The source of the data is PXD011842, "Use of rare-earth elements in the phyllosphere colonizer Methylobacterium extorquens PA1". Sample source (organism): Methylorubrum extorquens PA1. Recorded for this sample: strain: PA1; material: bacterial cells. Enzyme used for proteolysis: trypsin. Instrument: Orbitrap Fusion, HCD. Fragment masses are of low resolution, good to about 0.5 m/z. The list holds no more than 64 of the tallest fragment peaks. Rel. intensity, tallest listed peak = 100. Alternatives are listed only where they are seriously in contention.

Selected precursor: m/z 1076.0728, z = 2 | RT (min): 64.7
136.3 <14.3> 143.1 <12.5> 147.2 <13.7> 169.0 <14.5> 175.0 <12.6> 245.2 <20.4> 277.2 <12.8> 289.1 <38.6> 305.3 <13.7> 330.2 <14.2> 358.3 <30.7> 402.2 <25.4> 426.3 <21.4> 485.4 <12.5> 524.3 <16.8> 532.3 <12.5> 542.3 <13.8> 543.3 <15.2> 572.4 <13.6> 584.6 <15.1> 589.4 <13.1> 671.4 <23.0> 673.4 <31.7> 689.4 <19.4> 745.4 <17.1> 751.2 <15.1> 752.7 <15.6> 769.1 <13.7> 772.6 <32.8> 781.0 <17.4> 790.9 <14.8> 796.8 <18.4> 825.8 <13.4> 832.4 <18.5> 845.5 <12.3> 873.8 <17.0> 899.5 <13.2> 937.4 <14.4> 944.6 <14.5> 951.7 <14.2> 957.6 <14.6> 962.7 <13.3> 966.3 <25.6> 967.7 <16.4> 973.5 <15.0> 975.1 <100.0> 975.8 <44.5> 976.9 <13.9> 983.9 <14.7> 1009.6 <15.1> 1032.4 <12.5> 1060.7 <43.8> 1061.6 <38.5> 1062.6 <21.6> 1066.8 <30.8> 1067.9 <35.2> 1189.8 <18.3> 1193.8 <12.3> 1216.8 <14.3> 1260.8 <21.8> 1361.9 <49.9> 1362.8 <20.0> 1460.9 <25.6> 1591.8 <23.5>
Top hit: TTPFIMVTAESKTENVIAAK (prob. 0.99)
Theoretical neutral mass: 2150.1293 Da
Share of listed intensity explained: 46%
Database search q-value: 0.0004
Protein: Response regulator (BK022_06525, A0A1S1P7M1)
Location: 81-100
Order not fixed by the main ion series: P3-I5, T13-E14, N15-V16
Annotated peaks: 147.2 y1; 289.1 y3; 402.2 y4; 845.5 y8; 973.5 y9; 1060.7 y10; 1189.8 y11; 1260.8 y12; 1361.9 y13; 1460.9 y14; 1591.8 y15; 796.8 y15++; 975.1 y18++; 962.7 b9; 769.1 b14++; 967.7 b18++; 542.3 b5-H2O; 673.4 b6-H2O; 772.6 b7-H2O; 944.6 b9-H2O; 175.0 a2; 532.3 a5; 1066.8 p-H2O++; 1362.8 y13 isotope